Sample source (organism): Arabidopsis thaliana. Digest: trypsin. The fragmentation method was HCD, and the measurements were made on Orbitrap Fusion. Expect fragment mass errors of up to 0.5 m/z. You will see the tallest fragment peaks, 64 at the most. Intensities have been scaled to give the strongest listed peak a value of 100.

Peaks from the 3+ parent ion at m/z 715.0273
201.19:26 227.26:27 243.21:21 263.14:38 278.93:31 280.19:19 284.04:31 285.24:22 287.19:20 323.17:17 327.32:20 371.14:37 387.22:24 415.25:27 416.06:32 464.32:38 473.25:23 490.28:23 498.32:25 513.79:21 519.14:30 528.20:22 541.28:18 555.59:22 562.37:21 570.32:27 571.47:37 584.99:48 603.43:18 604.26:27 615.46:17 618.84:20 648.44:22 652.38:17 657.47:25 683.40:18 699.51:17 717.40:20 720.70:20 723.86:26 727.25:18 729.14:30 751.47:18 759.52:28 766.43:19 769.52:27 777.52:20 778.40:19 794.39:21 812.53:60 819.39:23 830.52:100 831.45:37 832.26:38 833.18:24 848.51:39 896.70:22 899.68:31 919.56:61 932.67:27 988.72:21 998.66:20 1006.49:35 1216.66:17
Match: LLGFGDLGGPPLSAAEEYSLH, probability 99%
Chemical formula: C98H147N23O31 | Precursor mass error: -1.5 ppm | Matched intensity: 29% | Backbone bonds with an ion: 10 of 20 | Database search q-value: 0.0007 | Neutral mass: 2142.060 Da | Specificity: one end was not made by the enzyme | Stretches of unproven order: F4-D6, L7-G9, P11-L12, Y18-H21
Fragment annotation: 227.26 b2+, 284.04 b3+, 464.32 b10++, 519.14 y4+, 603.43 b6+, 648.44 y5+ or b14++, 657.47 y12++, 777.52 y6+, 830.52 b9+, 831.45 b9+ isotope, 848.51 y7+, 919.56 y8+, 1006.49 y9+, 1216.66 y11+